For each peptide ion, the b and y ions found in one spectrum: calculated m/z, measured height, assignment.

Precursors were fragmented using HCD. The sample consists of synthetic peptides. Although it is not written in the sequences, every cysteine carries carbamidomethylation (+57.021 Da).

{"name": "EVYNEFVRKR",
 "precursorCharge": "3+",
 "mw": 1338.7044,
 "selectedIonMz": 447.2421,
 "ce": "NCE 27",
 "peakList": [[175.119, 423, "y1"], [229.118, 247, "b2"], [230.161, 68, "y3++"], [279.695, 118, "y4++"], [303.214, 52, "y2"], [353.230, 762, "y5++"], [417.751, 1711, "y6++"], [459.315, 16, "y3"], [474.772, 6464, "y7++"], [556.304, 9999, "y8++"], [558.383, 15, "y4"], [605.838, 424, "y9++"], [705.452, 17, "y5"]]}

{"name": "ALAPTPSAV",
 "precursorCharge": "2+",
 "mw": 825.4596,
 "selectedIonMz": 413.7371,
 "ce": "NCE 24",
 "peakList": [[118.086, 9999, "y1"], [185.128, 4296, "b2"], [189.123, 2301, "y2"], [256.166, 1631, "b3"], [353.218, 233, "b4"], [373.208, 4282, "y4"], [454.266, 649, "b5"], [474.256, 496, "y5"], [571.309, 1661, "y6"], [638.351, 1775, "b7"], [642.346, 2090, "y7"], [709.388, 3842, "b8"]]}

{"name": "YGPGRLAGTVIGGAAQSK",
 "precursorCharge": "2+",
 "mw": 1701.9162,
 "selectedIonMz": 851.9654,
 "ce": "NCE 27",
 "peakList": [[147.113, 4370, "y1"], [234.145, 8100, "y2"], [433.241, 4687, "y4"], [561.299, 2783, "y6"], [600.330, 3706, "b13++"], [618.321, 6474, "y7"], [635.849, 3413, "b14++"], [671.367, 3051, "b15++"], [735.397, 4665, "b16++"], [741.923, 5810, "y16++"], [778.913, 2656, "b17++"], [972.526, 4731, "b10"], [1059.579, 6298, "y12"], [1085.610, 9999, "b11"], [1142.632, 5288, "b12"], [1270.690, 4606, "b14"], [1341.727, 7128, "b15"], [1469.786, 5297, "b16"]]}

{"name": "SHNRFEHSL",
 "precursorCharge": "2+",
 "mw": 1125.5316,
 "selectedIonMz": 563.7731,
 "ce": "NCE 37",
 "peakList": [[110.071, 9223, "imm. H"], [132.102, 925, "y1"], [219.134, 1241, "y2"], [225.098, 6244, "b2"], [386.180, 2423, "b6++"], [454.710, 3330, "b7++"], [495.242, 1294, "b4"], [498.226, 1440, "b8++"], [520.257, 788, "y8++"], [771.353, 9999, "b6"], [902.448, 2489, "y7"]]}

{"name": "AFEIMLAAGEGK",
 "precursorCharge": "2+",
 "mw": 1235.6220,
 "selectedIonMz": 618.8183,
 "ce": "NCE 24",
 "peakList": [[147.113, 143, "y1"], [204.134, 1044, "y2"], [219.113, 5795, "b2"], [333.177, 381, "y3"], [348.155, 6533, "b3"], [388.702, 203, "y8++"], [390.198, 2390, "y4"], [461.235, 5371, "y5"], [461.239, 5371, "b4"], [509.766, 380, "y10++"], [532.273, 5253, "y6"], [583.300, 457, "y11++"], [592.280, 1549, "b5"], [645.357, 5512, "y7"], [705.364, 940, "b6"], [776.397, 9999, "y8"], [776.401, 9999, "b7"], [847.438, 347, "b8"], [889.481, 5571, "y9"], [904.460, 168, "b9"], [1018.524, 5073, "y10"], [1033.502, 123, "b10"], [1165.592, 88, "y11"]]}

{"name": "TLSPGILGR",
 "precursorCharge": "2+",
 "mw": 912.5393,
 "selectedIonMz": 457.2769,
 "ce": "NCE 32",
 "peakList": [[175.119, 496, "y1"], [215.139, 4914, "b2"], [232.140, 600, "y2"], [302.171, 1083, "b3"], [306.695, 5815, "y6++"], [345.224, 1598, "y3"], [350.211, 964, "y7++"], [458.309, 1212, "y4"], [515.330, 4326, "y5"], [612.383, 8974, "y6"], [699.415, 9999, "y7"], [812.499, 189, "y8"]]}

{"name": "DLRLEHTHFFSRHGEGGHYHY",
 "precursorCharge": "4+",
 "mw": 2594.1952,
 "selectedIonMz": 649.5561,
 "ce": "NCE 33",
 "peakList": [[182.081, 1976, "y1"], [193.113, 255, "b3++"], [229.118, 876, "b2"], [319.140, 9999, "y2"], [382.706, 1721, "b6++"], [385.219, 600, "b3"], [433.230, 1092, "b7++"], [482.203, 1203, "y3"], [501.759, 1806, "b8++"], [513.932, 165, "b12+++"], [528.718, 327, "y9++"], [575.294, 799, "b9++"], [577.591, 1750, "y14+++"], [611.273, 1758, "y15+++"], [621.640, 423, "b15+++"], [627.346, 2585, "b5"], [648.828, 327, "b10++"], [656.959, 230, "y16+++"], [659.654, 1151, "b17+++"], [705.340, 5205, "b18+++"], [723.819, 1844, "y12++"], [759.695, 1214, "b19+++"], [764.405, 2220, "b6"], [770.394, 423, "b12++"], [797.353, 3066, "y13++"], [865.453, 1183, "b7"], [865.882, 773, "y14++"], [931.956, 665, "b15++"], [988.977, 2163, "b17++"], [1056.428, 228, "y9"], [1057.507, 1016, "b18++"]]}

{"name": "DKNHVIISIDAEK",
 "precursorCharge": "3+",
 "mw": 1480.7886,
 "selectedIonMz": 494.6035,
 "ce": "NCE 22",
 "peakList": [[147.113, 743, "y1"], [244.129, 116, "b2"], [248.119, 478, "b4++"], [276.155, 170, "y2"], [288.155, 101, "y5++"], [297.653, 7221, "b5++"], [331.671, 593, "y6++"], [347.193, 1417, "y3"], [354.195, 9291, "b6++"], [388.213, 1610, "y7++"], [410.737, 5073, "b7++"], [444.755, 960, "y8++"], [454.253, 1322, "b8++"], [462.219, 1390, "y4"], [495.231, 2588, "b4"], [510.795, 674, "b9++"], [568.309, 2151, "b10++"], [575.304, 1752, "y5"], [594.299, 3581, "b5"], [603.828, 552, "b11++"], [619.841, 1914, "y11++"], [662.336, 9521, "y6"], [668.349, 798, "b12++"], [707.383, 2505, "b6"], [775.420, 9999, "y7"], [820.468, 540, "b7"], [888.504, 5317, "y8"], [907.500, 302, "b8"], [987.572, 149, "y9"]]}

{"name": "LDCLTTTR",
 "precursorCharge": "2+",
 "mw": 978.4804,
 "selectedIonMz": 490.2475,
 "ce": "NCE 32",
 "peakList": [[175.119, 4499, "y1"], [229.118, 2798, "b2"], [376.192, 1904, "y6++"], [377.214, 2588, "y3"], [389.149, 2326, "b3"], [478.262, 9999, "y4"], [591.346, 4860, "y5"], [704.328, 1828, "b6"], [751.377, 9223, "y6"], [866.404, 6572, "y7"]]}

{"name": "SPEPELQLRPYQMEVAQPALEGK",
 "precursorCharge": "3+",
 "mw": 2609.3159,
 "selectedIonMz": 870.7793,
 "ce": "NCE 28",
 "peakList": [[147.113, 793, "y1"], [204.134, 4606, "y2"], [333.177, 2724, "y3"], [446.261, 2036, "y4"], [517.298, 318, "y5"], [614.351, 9999, "y6"], [742.409, 1423, "y7"], [785.390, 410, "b13++"], [813.446, 4194, "y8"], [849.911, 633, "b14++"], [899.446, 1605, "b15++"], [912.515, 1467, "y9"], [934.964, 977, "b16++"], [979.512, 529, "y17++"], [998.993, 1817, "b17++"], [1041.557, 895, "y10"], [1083.038, 428, "b19++"], [1139.580, 575, "b20++"], [1149.102, 746, "y20++"], [1213.623, 736, "y21++"], [1232.612, 333, "b22++"]]}

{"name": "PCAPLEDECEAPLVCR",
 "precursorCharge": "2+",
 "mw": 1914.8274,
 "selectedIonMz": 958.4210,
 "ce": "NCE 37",
 "peakList": [[175.119, 1864, "y1"], [258.091, 9999, "b2"], [329.128, 4372, "b3"], [335.150, 1612, "y2"], [434.218, 1114, "y3"], [547.302, 340, "y4"], [644.355, 5209, "y5"], [715.392, 4882, "y6"], [794.361, 286, "y13++"], [844.435, 1439, "y7"], [1004.465, 3574, "y8"], [1133.508, 4553, "y9"], [1248.535, 4118, "y10"], [1377.577, 3034, "y11"], [1490.661, 1813, "y12"], [1587.714, 5761, "y13"], [1658.751, 1571, "y14"]]}

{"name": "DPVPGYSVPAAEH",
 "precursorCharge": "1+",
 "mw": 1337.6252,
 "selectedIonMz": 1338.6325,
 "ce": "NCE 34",
 "peakList": [[156.077, 2004, "y1"], [213.087, 362, "b2"], [285.119, 912, "y2"], [312.155, 597, "b3"], [356.156, 1150, "y3"], [409.208, 134, "b4"], [427.194, 492, "y4"], [466.230, 211, "b5"], [524.246, 9999, "y5"], [623.315, 536, "y6"], [629.293, 342, "b6"], [710.347, 447, "y7"], [716.325, 324, "b7"], [815.393, 261, "b8"], [873.410, 190, "y8"], [912.446, 45, "b9"], [930.432, 115, "y9"], [1027.484, 1842, "y10"], [1126.553, 94, "y11"], [1223.605, 404, "y12"]]}

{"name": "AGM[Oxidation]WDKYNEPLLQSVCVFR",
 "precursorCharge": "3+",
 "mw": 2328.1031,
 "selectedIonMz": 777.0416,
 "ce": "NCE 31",
 "peakList": [[175.119, 2712, "y1"], [276.101, 2369, "b3"], [322.187, 718, "y2"], [421.256, 682, "y3"], [462.181, 543, "b4"], [556.229, 1467, "b9++"], [577.208, 674, "b5"], [581.286, 3908, "y4"], [604.756, 3340, "b10++"], [609.837, 1819, "y10++"], [661.298, 583, "b11++"], [680.355, 2785, "y5"], [767.387, 9999, "y6"], [868.366, 740, "b7"], [895.445, 9345, "y7"], [934.472, 805, "y15++"], [982.409, 855, "b8"], [1008.530, 5781, "y8"], [1111.451, 3283, "b9"], [1121.614, 821, "y9"], [1321.588, 1042, "b11"], [1434.672, 791, "b12"]]}